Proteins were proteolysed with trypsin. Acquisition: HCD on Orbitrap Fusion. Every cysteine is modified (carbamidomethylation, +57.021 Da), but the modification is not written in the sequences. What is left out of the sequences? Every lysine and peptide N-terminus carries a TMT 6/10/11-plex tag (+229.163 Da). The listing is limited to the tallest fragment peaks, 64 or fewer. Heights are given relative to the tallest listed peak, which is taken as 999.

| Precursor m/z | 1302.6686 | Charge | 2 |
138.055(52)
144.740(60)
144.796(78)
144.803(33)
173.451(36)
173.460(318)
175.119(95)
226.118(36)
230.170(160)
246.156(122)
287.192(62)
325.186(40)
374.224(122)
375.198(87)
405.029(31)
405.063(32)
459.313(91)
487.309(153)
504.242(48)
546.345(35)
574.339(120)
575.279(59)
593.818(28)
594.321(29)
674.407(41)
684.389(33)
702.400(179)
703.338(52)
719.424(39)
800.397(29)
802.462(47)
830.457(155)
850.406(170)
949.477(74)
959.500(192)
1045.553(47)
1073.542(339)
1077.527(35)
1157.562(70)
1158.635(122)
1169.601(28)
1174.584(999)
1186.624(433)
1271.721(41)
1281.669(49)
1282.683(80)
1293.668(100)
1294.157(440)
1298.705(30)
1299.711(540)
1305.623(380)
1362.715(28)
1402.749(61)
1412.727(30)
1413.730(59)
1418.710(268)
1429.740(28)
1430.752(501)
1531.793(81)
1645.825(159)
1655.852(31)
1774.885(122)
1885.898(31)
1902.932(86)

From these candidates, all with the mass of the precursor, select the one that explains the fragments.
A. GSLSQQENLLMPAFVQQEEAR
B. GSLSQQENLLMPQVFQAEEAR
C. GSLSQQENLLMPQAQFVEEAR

Option B, GSLSQQENLLMPQVFQAEEAR. Matched b and y fragment ions: 23 for A, 28 for B and 25 for C.

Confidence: 99%
Peak identities: y_1 = 175.119 | PQ internal = 226.118 | intact tag = 230.170 | y_2 = 246.156 | b_1 = 287.192 | PQV internal = 325.186 | b_2 = 374.224 | y_3 = 375.198 | a_3 = 459.313 | b_3 = 487.309 | y_4 = 504.242 | a_4 = 546.345 | b_4 = 574.339 | y_5 = 575.279 | a_5 = 674.407 | b_5-18 = 684.389 | b_5 = 702.400 | y_6 = 703.338 | a_6 = 802.462 | b_6 = 830.457 | y_7 = 850.406 | y_8 = 949.477 | b_7 = 959.500 | a_8 = 1045.553 | b_8 = 1073.542 | y_9 = 1077.527 | y_10-17 = 1157.562 | a_9 = 1158.635 | b_9-17 = 1169.601 | y_10 = 1174.584 | b_9 = 1186.624 | a_10 = 1271.721 | b_10-17 = 1282.683 | parent-18(2+) = 1293.668 | parent-17(2+) = 1294.157 | b_10 = 1299.711 | y_11 = 1305.623 | a_11 = 1402.749 | b_11-17 = 1413.730 | y_12 = 1418.710 | b_11 = 1430.752 | y_13 = 1531.793 | y_14 = 1645.825 | b_13 = 1655.852 | y_15 = 1774.885 | y_16-17 = 1885.898 | y_16 = 1902.932